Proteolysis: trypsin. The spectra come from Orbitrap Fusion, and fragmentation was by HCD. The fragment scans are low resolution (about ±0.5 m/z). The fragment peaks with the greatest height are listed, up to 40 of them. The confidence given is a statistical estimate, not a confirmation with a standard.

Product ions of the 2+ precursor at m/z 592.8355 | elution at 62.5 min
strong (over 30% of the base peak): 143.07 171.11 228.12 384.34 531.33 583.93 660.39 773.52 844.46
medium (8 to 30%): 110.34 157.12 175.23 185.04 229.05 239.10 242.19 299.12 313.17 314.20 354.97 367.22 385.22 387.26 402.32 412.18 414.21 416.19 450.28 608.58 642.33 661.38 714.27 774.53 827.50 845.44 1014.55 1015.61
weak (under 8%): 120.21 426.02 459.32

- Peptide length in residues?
  Residue count: 11.

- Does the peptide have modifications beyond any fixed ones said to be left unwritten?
  No, none.

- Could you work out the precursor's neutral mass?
  Neutral mass: 1183.656 Da; formula: (m/z − 1.00728) × 2.

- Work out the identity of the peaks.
  y1: 175.23
y3: 402.32
y4: 531.33
y5: 660.39
y6: 773.52
y6++: 387.26
y7: 844.46
y9: 1014.55
b2: 171.11
b3: 228.12
b5: 412.18
y1-H2O: 157.12
y3-H2O: 384.34
y5-H2O: 642.33
y7-NH3: 827.50
a2: 143.07
a4: 313.17
parent-H2O++: 583.93
y5 13C: 661.38
y6 13C: 774.53
y7 13C: 845.44
y9 13C: 1015.61

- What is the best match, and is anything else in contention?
  GIGLAIEEINR
Certainty: 0.99
Alternatives: none close

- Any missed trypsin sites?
  No missed cleavages.

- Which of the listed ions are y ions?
  y1, y3, y4, y5, y6, y7 and y9.